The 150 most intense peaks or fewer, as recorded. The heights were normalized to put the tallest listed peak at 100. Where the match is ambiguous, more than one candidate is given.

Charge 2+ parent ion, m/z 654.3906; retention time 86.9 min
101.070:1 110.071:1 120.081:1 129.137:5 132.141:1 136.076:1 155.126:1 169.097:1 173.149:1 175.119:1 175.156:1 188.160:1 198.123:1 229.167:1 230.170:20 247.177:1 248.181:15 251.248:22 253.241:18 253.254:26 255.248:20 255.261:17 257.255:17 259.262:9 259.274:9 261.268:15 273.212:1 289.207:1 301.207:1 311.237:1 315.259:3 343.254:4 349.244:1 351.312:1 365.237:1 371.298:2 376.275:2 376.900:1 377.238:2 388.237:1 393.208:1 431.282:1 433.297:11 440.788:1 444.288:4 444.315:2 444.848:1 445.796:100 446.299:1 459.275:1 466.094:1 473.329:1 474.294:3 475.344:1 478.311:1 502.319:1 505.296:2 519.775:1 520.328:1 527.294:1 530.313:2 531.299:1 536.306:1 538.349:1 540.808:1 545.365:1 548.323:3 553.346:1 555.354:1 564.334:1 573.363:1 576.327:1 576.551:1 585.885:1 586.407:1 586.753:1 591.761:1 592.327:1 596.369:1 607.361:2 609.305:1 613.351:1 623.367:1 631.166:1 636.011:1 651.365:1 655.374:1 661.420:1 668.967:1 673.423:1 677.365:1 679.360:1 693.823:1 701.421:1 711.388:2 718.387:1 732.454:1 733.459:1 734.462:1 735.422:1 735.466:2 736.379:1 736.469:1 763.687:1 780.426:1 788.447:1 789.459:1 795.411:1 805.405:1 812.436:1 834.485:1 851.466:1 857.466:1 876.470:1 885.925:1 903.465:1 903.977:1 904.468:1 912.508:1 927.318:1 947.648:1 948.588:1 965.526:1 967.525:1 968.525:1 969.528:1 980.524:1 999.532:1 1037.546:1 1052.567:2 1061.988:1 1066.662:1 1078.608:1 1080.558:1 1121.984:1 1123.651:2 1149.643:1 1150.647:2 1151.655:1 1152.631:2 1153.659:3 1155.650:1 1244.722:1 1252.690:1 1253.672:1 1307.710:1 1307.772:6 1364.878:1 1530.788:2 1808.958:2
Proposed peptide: [TMT6plex]-LMVQSSGK[TMT6plex], probability 90%
Chemical formula: C51[13C]8H104N12[15N]2O16S
Calculated mass: 1306.7685 Da
Intensity explained: 16%
Bonds covered: 7 of 7
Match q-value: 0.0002
Protein: Chromodomain-helicase-DNA-binding protein 7 (MGAL_10B074816, A0A8B6G6F0)
Organism: Mytilus galloprovincialis
Neutral mass: 1306.767 Da
Order taken from the database: none
Peak labels: 376.275 is y1; 433.297 is y2; 520.328 is y3; 607.361 is y4; 735.422 is y5; 834.485 is y6; 965.526 is y7; 343.254 is b1; 474.294 is b2; 573.363 is b3; 701.421 is b4; 788.447 is b5; 502.319 is y3-H2O; 718.387 is y5-NH3; 555.354 is b3-H2O; 857.466 is b6-H2O; 315.259 is a1; 545.365 is a3; 673.423 is a4; 1307.772 is parent; 101.070 is immonium Q; 230.170 is intact tag; 129.137 is tag reporter

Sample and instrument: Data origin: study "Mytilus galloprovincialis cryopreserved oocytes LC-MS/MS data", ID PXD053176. The sample was taken from Mytilus galloprovincialis. Experimental condition: material: oocytes; multiplexed conditions: seawater control, DMSO 1.5 M, ethylene glycol 1.5 M, each cryoprotectant with flash freezing or monitored slow freezing; fraction: 7. Protease for the digest: trypsin. Analysis was carried out on LTQ Orbitrap Elite.